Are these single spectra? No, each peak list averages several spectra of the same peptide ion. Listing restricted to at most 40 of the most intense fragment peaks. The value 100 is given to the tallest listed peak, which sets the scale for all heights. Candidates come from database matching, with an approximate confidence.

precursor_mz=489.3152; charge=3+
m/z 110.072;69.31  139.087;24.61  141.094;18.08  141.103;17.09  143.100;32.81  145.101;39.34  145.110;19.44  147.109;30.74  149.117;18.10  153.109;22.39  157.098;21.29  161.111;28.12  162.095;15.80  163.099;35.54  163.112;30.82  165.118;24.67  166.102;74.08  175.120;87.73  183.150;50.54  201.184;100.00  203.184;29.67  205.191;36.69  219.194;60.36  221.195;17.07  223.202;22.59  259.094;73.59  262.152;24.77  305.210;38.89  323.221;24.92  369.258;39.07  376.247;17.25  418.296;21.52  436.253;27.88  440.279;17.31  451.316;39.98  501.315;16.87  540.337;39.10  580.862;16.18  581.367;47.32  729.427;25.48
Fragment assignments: 175.120 -> y1 | 501.315 -> y4 | 729.427 -> y6 | 369.258 -> b1^2 | 540.337 -> b4^2 | 305.210 -> tag ion
Match: (+304.21)-K(+304.21)VENIVR (probable, 90%)
Calculated monoisotopic mass: 1464.9238 Da | Explained intensity: 18% | Source protein: Proline--tRNA ligase (proS, P16659) | Organism: Escherichia coli | Stretches of unproven order: V2-E3, I5-V6

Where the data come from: The biological source of the sample is Escherichia coli. Precursors were fragmented using HCD.